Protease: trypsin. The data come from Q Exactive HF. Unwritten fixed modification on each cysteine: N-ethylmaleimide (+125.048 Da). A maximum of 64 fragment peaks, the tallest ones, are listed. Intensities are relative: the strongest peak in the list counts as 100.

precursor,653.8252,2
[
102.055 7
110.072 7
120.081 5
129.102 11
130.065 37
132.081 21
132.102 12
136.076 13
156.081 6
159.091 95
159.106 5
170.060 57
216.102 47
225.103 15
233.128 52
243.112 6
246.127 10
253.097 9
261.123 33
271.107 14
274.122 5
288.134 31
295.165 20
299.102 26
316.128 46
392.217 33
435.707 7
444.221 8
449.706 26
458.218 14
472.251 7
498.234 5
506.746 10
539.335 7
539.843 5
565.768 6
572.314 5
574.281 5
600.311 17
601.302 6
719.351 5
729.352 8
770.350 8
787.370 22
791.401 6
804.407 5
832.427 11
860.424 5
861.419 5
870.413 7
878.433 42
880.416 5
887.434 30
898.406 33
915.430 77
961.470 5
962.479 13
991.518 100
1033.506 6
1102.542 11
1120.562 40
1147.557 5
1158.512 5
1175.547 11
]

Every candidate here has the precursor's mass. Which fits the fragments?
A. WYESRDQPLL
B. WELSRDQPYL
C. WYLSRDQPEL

Candidate B, WELSRDQPYL. Count of matched b and y ions: 3 for A, 13 for B and 3 for C.

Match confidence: almost certain
Fragment ions: 991.518: y8; 159.091: imm W; 915.430: b7; 233.128: internal PY-CO; 316.128: b2; 878.433: y7; 1120.562: y9; 898.406: b7-NH3; 261.123: internal PY; 392.217: y3; 288.134: a2; 887.434: a7; 449.706: b7-NH3(2+); 787.370: b6; 295.165: y2; 458.218: b7(2+); 136.076: imm Y; 132.102: y1; 1102.542: y9-H2O; 1175.547: b9; 506.746: b8(2+); 770.350: b6-NH3; 472.251: internal LSRD; 102.055: imm E; 791.401: y6; 498.234: b4-H2O; 1158.512: b9-NH3; 860.424: y7-H2O; 1147.557: a9